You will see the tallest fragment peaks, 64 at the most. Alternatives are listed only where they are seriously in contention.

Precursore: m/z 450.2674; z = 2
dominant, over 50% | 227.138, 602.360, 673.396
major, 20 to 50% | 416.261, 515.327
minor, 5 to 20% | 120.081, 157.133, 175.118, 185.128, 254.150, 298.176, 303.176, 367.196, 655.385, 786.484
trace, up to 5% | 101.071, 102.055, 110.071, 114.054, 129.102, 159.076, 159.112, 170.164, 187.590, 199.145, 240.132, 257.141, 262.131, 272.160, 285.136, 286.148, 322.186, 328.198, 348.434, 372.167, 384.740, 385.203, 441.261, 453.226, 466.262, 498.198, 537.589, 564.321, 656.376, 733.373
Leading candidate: (ac)-ALAADKLR
Confidence: strong
Formula: C39H70N12O12
Precursor mass error: -3.7 ppm
Share of listed intensity explained: 68%
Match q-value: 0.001
Marked peaks: y1 175.118; y5 602.360; y6 673.396; y7 786.484; b1 114.054; b2 227.138; b3 298.176; y6-H2O 655.385; y6-NH3 656.376; y6-H2O 2+ 328.198; y7-H2O 2+ 384.740; a2 199.145; precursor-H2O 2+ 441.261; internal LA-CO 157.133; internal LA 185.128

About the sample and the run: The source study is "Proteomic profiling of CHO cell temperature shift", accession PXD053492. The biological material was derived from Cricetulus griseus. Recorded for this sample: strain: CHO-K1 (monoclonal antibody producing); material: cells; medium: SFM-II; treatment: temperature shift to 31 °C. The digest was prepared with trypsin. Instrument: Orbitrap Eclipse (fragmentation by HCD).